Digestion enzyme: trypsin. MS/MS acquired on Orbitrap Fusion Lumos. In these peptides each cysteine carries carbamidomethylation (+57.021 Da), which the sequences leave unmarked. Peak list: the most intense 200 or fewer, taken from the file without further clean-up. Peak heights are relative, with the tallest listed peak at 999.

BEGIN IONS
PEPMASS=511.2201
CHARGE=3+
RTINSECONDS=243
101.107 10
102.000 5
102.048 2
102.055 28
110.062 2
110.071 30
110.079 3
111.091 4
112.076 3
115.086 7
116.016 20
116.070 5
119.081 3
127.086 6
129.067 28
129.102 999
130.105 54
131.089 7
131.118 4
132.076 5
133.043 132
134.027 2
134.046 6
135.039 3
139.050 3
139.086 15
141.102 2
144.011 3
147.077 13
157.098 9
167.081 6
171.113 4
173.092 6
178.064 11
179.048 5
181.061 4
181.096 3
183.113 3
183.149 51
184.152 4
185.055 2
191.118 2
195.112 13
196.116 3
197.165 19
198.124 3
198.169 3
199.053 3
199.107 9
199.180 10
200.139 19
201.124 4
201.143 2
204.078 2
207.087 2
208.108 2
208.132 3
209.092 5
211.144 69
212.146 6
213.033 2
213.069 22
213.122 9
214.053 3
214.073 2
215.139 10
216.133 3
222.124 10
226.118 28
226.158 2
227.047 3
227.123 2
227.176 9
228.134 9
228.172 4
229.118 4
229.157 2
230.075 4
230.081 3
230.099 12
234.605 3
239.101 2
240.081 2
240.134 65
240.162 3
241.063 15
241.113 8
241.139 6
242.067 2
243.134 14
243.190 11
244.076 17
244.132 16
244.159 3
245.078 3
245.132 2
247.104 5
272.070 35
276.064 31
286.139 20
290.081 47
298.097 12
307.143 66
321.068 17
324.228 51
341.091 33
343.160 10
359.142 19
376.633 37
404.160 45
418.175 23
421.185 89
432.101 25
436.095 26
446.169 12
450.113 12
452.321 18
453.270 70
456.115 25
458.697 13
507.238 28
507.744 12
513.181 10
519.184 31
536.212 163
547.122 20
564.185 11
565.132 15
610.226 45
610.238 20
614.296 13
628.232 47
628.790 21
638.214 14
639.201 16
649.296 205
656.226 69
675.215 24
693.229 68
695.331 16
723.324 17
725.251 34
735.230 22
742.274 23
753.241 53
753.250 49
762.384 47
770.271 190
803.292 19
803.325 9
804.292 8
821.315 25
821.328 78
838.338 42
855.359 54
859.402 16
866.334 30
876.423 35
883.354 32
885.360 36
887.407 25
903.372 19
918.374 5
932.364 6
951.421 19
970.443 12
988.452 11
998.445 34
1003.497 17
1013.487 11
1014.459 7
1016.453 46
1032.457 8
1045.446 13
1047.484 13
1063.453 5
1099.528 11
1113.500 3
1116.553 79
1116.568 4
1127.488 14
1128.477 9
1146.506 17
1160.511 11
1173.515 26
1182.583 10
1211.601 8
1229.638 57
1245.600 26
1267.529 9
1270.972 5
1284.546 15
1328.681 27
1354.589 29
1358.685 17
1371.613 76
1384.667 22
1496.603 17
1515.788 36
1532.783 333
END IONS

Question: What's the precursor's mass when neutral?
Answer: 1530.638 Da; that is (m/z − 1.00728) times 3.

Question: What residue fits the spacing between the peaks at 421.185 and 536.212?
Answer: Subtraction gives 115.027, which matches the residue mass of aspartate (D) (115.027).

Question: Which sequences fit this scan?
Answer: CPTCHNIIDNCK, very high, 99%

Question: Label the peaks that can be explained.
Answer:
Imm-K 101.107
Imm-H 110.071
y1-H2O 129.102
y1-H2O 13C 130.105
a1 133.043
a1 13C 134.046
a2 230.099
b2-H2O 240.081
y2 307.143
int(IDN) 343.160
b3 359.142
b6-H2O++ 376.633
y3-NH3 404.160
y3 421.185
y4-NH3 519.184
y4 536.212
int(PTCHN) 610.238
a5 628.232
b5-H2O 638.214
y5 649.296
b5 656.226
int(PTCHNI) 723.324
a6 742.274
b6-NH3 753.241
y6 762.384
b6 770.271
a7 855.359
y7-NH3 859.402
b7-NH3 866.334
y7 876.423
b7 883.354
y8 1013.487
y9 1173.515
y11-NH3 1354.589
y11 1371.613